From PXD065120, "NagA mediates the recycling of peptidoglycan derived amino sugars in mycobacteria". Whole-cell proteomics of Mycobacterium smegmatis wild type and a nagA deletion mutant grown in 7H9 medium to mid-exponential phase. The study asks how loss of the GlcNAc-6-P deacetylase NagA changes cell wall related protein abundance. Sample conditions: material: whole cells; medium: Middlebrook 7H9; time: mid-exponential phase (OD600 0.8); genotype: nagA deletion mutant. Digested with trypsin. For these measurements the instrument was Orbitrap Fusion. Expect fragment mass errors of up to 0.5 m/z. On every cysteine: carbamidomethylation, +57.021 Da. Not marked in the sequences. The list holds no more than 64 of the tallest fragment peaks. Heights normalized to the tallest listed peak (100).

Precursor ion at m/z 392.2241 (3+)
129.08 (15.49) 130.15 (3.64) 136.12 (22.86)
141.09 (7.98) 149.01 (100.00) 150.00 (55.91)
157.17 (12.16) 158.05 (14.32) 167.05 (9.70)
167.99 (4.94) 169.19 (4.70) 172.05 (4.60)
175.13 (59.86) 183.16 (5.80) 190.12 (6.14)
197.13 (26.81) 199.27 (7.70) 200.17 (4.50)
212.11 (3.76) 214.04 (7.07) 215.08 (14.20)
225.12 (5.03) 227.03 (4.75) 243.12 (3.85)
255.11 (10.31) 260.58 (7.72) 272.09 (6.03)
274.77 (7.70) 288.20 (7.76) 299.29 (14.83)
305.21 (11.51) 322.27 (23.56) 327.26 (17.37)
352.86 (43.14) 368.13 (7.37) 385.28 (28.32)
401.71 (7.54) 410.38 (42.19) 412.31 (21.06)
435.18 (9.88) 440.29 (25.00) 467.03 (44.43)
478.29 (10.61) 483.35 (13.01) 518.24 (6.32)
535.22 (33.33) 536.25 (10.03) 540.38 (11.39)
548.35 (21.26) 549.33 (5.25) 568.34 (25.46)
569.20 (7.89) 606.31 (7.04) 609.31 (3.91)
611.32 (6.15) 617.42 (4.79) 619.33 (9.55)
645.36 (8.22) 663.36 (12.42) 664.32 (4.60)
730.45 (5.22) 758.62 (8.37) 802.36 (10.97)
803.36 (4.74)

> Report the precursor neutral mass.
Multiplying (m/z − 1.00728) by 3 gives a neutral mass of 1173.650 Da.

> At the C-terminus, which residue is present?
R (arginine).

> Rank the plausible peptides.
ELIDRYPLR (prob. 0.99)

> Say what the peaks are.
y1+ (175.13); y7++ (467.03); y5++ (352.86); y6++ (410.38); y3+ (385.28); imm. Y (136.12); y4+ (548.35); y1-NH3+ (158.05); a2+ (215.08); y1-H2O+ (157.17); b5-H2O++ (305.21); y2+ (288.20); y4++ (274.77); y4+ 13C (549.33); b2-H2O+ (225.12); b5-H2O+ (609.31); b2+ (243.12)